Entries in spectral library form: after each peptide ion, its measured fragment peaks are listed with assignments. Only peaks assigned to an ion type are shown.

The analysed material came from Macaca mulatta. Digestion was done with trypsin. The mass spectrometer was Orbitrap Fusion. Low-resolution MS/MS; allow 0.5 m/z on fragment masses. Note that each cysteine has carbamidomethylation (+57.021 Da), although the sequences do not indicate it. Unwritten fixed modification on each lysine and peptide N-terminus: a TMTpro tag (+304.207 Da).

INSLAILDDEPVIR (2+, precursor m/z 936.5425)
418.24 12 b(1)+
484.33 40 y(4)+
595.35 18 y(5)-H2O+
613.34 95 y(5)+
614.35 16 y(5)+ isotope
728.36 51 y(6)+
732.39 25 b(4)+
803.47 35 b(5)+
916.44 69 b(6)+
956.44 17 y(8)+
1029.61 15 b(7)+
1069.58 14 y(9)+
1140.49 22 y(10)+
1144.71 44 b(8)+
1253.63 15 y(11)+
1259.69 100 b(9)+
1260.71 29 b(9)+ isotope
1388.73 37 b(10)+
1389.75 15 b(10)+ isotope
1454.76 59 y(13)+
1698.01 11 b(13)+
Assignment confidence: 99%

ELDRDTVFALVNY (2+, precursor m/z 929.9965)
434.22 3 b(1)+
547.32 3 b(2)+
640.80 9 b(8)++
662.37 22 b(3)+
663.31 2 b(3)+ isotope
676.34 40 b(9)++
726.34 2 y(6)+
732.85 94 b(10)++
782.45 100 b(11)++
825.43 2 y(7)+
839.43 67 b(12)++
933.47 8 b(5)+
1034.43 3 b(6)+
1133.57 11 b(7)+
1197.56 17 y(10)+
1280.66 9 b(8)+
1281.64 2 b(8)+ isotope
1351.67 14 b(9)+
1352.66 6 b(9)+ isotope
1425.77 4 y(12)+
1426.68 2 y(12)+ isotope
1464.78 18 b(10)+
1465.73 5 b(10)+ isotope
1563.86 17 b(11)+
1564.86 5 b(11)+ isotope
Assignment confidence: 99%

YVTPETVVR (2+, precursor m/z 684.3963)
440.28 20 a(1)+
451.25 26 y(8)++
468.24 70 b(1)+
474.31 69 y(4)+
475.41 14 y(4)+ isotope
539.29 8 a(2)+
567.34 42 b(2)+
668.38 70 b(3)+
669.31 14 b(3)+ isotope
675.34 53 prec-H2O++
700.34 38 y(6)+
701.44 15 y(6)+ isotope
801.36 54 y(7)+
894.46 59 b(5)+
895.52 12 b(5)+ isotope
900.53 100 y(8)+
901.41 14 y(8)+ isotope
977.46 13 b(6)-H2O+
995.53 14 b(6)+
1094.54 24 b(7)+
1193.63 30 b(8)+
Assignment confidence: 99%

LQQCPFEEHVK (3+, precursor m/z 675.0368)
344.25 16 y(3)++
418.23 11 b(1)+
451.27 100 y(1)+
546.30 12 b(2)+
547.27 3 b(2)+ isotope
550.37 74 y(2)+
595.29 29 y(7)++ or b(7)-H2O++
687.49 27 y(3)+
688.46 7 y(3)+ isotope
737.37 89 b(9)++
786.84 66 b(10)++
816.45 15 y(4)+
817.47 9 y(4)+ isotope
834.47 66 b(4)+
931.44 18 b(5)+
945.48 7 y(5)+
1078.55 5 b(6)+
1092.53 3 y(6)+
1207.49 15 b(7)+
1208.59 7 b(7)+ isotope
1336.57 36 b(8)+
1337.57 14 b(8)+ isotope
Assignment confidence: 99%